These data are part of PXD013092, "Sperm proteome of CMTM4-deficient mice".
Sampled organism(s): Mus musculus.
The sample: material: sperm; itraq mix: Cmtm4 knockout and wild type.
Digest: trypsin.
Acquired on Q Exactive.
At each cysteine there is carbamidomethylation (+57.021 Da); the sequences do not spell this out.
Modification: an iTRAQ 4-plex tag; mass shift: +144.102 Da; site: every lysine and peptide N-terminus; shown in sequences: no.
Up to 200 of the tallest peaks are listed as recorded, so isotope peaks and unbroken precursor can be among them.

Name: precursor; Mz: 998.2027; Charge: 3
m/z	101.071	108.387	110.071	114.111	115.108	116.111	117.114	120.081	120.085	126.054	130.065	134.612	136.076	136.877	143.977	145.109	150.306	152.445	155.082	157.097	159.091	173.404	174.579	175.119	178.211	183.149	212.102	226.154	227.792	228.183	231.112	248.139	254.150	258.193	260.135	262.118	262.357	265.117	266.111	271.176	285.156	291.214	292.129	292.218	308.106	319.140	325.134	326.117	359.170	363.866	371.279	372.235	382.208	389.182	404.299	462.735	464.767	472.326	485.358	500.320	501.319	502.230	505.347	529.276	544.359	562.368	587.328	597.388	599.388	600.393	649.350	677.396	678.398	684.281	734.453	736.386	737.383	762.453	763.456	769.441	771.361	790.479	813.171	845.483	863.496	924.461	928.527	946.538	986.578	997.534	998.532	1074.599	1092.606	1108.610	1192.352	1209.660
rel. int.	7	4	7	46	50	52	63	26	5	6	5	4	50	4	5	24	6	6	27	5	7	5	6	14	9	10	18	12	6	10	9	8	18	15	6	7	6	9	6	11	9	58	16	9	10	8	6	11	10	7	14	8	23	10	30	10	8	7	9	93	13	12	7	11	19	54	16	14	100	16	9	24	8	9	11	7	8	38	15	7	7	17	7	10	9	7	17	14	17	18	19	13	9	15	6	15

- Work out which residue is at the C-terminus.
  K (lysine).

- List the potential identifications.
  ILEVYTTQPGVQFYTGNFLDGTLK, probability 99%

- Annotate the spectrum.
  599.388 b4 | 500.320 b3 | 117.114 tag reporter | 291.214 y1 | 562.368 y4 | 116.111 tag reporter | 115.108 tag reporter | 136.076 imm(Y) | 114.111 tag reporter | 762.453 b5 | 404.299 y2 | 155.082 internal-PG | 120.081 imm(F) | 677.396 y5 | 145.109 tag ion | 382.208 internal-QPGV | 544.359 y4-18 | 254.150 internal-PGV | 790.479 y6 | 600.393 b4 isotope | 763.456 b5 isotope | 1209.660 y10 | 1108.610 y9 | 258.193 b1 | 946.538 b7-18 | 371.279 b2 | 501.319 b3 isotope | 1074.599 b8-18 | 529.276 internal-PGVQF | 734.453 a5 | 845.483 b6-18 | 1092.606 b8 | 292.218 y1 isotope | 285.156 internal-GVQ | 265.117 internal-YT | 863.496 b6 | 678.398 y5 isotope | 319.140 internal-GNF | 472.326 a3 | 505.347 y3 | 101.071 imm(Q) | 262.118 internal-NF | 157.097 internal-GV